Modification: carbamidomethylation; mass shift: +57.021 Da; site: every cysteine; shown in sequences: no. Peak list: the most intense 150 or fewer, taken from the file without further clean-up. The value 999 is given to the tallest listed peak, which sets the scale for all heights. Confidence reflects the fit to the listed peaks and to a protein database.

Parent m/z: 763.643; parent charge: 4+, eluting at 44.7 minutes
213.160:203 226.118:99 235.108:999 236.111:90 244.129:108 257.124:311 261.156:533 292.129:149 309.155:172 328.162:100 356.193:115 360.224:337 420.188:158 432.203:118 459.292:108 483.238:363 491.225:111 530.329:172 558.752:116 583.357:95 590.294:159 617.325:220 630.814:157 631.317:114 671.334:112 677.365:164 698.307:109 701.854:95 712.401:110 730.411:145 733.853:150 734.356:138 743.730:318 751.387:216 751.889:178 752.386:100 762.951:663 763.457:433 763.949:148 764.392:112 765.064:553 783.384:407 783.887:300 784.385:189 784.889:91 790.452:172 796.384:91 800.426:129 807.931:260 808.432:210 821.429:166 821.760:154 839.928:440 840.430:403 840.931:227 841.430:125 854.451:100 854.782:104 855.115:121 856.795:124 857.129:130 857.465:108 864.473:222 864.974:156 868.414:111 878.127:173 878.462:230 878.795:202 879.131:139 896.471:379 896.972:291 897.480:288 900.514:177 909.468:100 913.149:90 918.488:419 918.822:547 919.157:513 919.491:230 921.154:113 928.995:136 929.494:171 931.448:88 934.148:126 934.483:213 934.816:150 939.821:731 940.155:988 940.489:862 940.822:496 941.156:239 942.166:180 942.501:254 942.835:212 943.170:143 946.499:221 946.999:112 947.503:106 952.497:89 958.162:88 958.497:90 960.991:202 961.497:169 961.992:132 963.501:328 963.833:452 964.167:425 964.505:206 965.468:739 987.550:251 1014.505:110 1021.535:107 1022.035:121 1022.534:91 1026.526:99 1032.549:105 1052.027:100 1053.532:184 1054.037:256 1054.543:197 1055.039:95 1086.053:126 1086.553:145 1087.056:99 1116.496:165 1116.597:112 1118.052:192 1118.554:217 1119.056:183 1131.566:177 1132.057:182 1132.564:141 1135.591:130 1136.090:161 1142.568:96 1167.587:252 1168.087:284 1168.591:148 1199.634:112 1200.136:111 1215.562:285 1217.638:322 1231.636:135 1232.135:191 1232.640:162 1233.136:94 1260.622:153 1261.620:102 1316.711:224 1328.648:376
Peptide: YAGQAVKVEGQELLVM(+15.99)REEDIM(+15.99)AVVNK
P(correct): 99%
Elemental formula: C131H219N35O44S2 | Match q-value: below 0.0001 | Organism: Cupriavidus necator | Precursor neutral mass: 3050.543 Da | Residues whose order the peaks leave open: G10-Q11, M16-D20, N26-K27
Peak identities:
213.160	LV internal
235.108	b2
236.111	b2 isotope
244.129	y2-NH3
257.124	AGQ internal
261.156	y2
292.129	b3
328.162	AGQA internal
356.193	GQAV internal
360.224	y3
420.188	b4
459.292	y4
491.225	b5
530.329	y5
590.294	b6
630.814	b12 2+
631.317	b12 2+ isotope
677.365	y6
701.854	y12-CH4SO 2+
733.853	y12 2+
734.356	y12 2+ isotope
751.387	y13-CH4SO 2+
751.889	y13-CH4SO 2+ isotope
752.386	y13-CH4SO 2+ 2nd isotope
783.384	y13 2+
783.887	y13 2+ isotope
784.385	y13 2+ 2nd isotope
784.889	y13 2+ 3rd isotope
790.452	y7
800.426	b8-NH3
807.931	y14-CH4SO 2+
808.432	y14-CH4SO 2+ isotope
821.429	y21 3+
821.760	y21 3+ isotope
839.928	y14 2+
840.430	y14 2+ isotope
840.931	y14 2+ 2nd isotope
841.430	y14 2+ 3rd isotope
854.451	y22 3+
854.782	y22 3+ isotope
855.115	y22 3+ 2nd isotope
864.473	y15-CH4SO 2+
864.974	y15-CH4SO 2+ isotope
878.127	y23 3+
878.462	y23 3+ isotope
878.795	y23 3+ 2nd isotope
879.131	y23 3+ 3rd isotope
896.471	y15 2+
896.972	y15 2+ isotope
897.480	y15 2+ 2nd isotope
928.995	y16-CH4SO 2+
929.494	y16-CH4SO 2+ isotope
939.821	y25 3+
940.155	y25 3+ isotope
940.489	y25 3+ 2nd isotope
940.822	y25 3+ 3rd isotope
946.499	b9
947.503	b9 isotope
960.991	y16 2+
961.497	y16 2+ isotope
961.992	y16 2+ 2nd isotope
963.501	y26 3+
963.833	y26 3+ isotope
964.167	y26 3+ 2nd isotope
964.505	y26 3+ 3rd isotope
1021.535	y18-CH4SO 2+
1022.035	y18-CH4SO 2+ isotope
1022.534	y18-CH4SO 2+ 2nd isotope
1053.532	y18 2+
1054.037	y18 2+ isotope
1054.543	y18 2+ 2nd isotope
1055.039	y18 2+ 3rd isotope
1086.053	y19-CH4SO 2+
1086.553	y19-CH4SO 2+ isotope
1087.056	y19-CH4SO 2+ 2nd isotope
1118.052	y19 2+
1118.554	y19 2+ isotope
1119.056	y19 2+ 2nd isotope
1135.591	y20-CH4SO 2+
1136.090	y20-CH4SO 2+ isotope
1167.587	y20 2+
1168.087	y20 2+ isotope
1168.591	y20 2+ 2nd isotope
1199.634	y21-CH4SO 2+
1200.136	y21-CH4SO 2+ isotope
1231.636	y21 2+
1232.135	y21 2+ isotope
1232.640	y21 2+ 2nd isotope
1233.136	y21 2+ 3rd isotope
1260.622	b12
1261.620	b12 isotope

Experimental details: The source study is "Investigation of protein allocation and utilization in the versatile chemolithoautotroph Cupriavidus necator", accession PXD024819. Organism of origin: Cupriavidus necator H16. The sample: strain: H16 (DSM 428); genome: GCA_000009285.2; material: whole cells; setting: chemostat steady state; medium: minimal medium, ammonium limitation (fructose carbon source); dilution rate: 0.20 per hour. The enzyme used for digestion was trypsin. The instrument was Q Exactive HF, and the fragmentation method was HCD.